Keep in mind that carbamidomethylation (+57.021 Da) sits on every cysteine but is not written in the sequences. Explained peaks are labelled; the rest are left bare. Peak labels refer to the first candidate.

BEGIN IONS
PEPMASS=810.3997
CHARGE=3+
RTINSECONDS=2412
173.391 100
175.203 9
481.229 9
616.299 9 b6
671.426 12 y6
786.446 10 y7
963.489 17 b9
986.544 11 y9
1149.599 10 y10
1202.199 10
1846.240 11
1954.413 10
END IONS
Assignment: SQATEVYLATDTYEADALLQAR
Confidence: probable, 90%
Formula: C105H165N27O39
Mass error: +0.6 ppm
Matched intensity: 32%
Bond coverage: 6 of 21
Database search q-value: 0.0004
Measured neutral mass: 2428.177 Da
Residues whose order the peaks leave open: S1-V6, Y7-A9, T10-T12, E14-A15, A17-R22

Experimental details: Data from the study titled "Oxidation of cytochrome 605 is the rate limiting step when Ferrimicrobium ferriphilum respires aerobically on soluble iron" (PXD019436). Sampled organism(s): Ferrimicrobium acidiphilum DSM 19497. Cleaved with trypsin. Instrument: Orbitrap Fusion; fragmentation: HCD.